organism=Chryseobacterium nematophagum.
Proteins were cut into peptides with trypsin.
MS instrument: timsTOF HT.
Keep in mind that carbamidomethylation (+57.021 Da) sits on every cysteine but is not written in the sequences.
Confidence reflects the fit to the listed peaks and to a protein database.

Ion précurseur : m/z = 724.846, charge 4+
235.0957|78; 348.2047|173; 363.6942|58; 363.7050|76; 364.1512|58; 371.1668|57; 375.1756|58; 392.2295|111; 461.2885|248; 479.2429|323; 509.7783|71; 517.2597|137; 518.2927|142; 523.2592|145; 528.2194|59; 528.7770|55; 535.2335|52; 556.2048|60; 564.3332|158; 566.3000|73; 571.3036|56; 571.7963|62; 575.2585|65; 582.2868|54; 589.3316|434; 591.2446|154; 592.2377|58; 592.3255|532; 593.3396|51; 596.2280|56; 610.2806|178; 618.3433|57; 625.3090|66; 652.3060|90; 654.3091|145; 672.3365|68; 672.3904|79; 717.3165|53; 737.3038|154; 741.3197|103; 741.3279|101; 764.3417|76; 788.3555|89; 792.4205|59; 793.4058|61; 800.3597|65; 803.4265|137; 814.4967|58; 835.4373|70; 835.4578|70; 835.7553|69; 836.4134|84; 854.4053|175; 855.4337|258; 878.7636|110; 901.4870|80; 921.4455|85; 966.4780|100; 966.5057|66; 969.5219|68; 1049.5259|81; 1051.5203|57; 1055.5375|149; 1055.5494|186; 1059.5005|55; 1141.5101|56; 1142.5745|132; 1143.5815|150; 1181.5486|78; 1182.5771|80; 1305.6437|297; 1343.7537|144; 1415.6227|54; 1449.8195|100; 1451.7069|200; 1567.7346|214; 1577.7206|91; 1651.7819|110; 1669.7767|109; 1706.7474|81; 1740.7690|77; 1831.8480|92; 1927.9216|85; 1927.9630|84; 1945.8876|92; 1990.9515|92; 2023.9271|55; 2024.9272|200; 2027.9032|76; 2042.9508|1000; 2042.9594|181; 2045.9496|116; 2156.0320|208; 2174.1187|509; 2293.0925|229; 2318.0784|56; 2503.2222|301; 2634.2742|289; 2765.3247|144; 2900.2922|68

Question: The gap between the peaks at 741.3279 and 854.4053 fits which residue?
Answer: The match is leucine or isoleucine (L/I): gap 113.0774, residue mass 113.0841.

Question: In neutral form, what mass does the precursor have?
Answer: First m/z − 1.00728, then × 4: 2895.355 Da.

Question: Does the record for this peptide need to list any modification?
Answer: No, none.

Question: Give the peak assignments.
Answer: 518.2927 = y5, 589.3316 = y6 +A, 363.6942 = y7 2+ +H, 855.4337 = y8 +E, 1055.5494 = y10 +SI, 1142.5745 = y11 +S, 571.7963 = y11 2+, 1305.6437 = y12 +Y, 1567.7346 = y14 +DF, 523.2592 = y14 3+, 1831.8480 = y16 +YT, 1945.8876 = y17 +N, 2042.9508 = y18 +P, 2156.0320 = y19 +I, 2293.0925 = y20 +H, 2503.2222 = y22 +PI, 2634.2742 = y23 +M, 878.7636 = y23 3+, 2765.3247 = y24 +M, 741.3279 = b6, 371.1668 = b6 2+, 854.4053 = b7 +I, 1651.7819 = y15-NH3, 836.4134 = b7-H2O, 2023.9271 = b17-H2O, 2024.9272 = b17-NH3, 235.0957 = a2, 348.2047 = int PIH, 364.1512 = int TDF, 461.2885 = int PIHI, 479.2429 = int MPIH, 591.2446 = int PNYTD, 1143.5815 = y11 isotope

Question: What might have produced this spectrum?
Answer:
  MMMPIHIPNYTDFYSSIEHATNVGK [0.99]

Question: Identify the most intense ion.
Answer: The signal at m/z 2042.9508 corresponds to y18, namely the last 18 residues (PNYTDFYSSIEHATNVGK), charge 1+.

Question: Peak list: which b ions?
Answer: b6 and b7.

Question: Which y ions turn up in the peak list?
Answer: y5, y6, y7, y8, y10, y11, y12, y14, y16, y17, y18, y19, y20, y22, y23 and y24.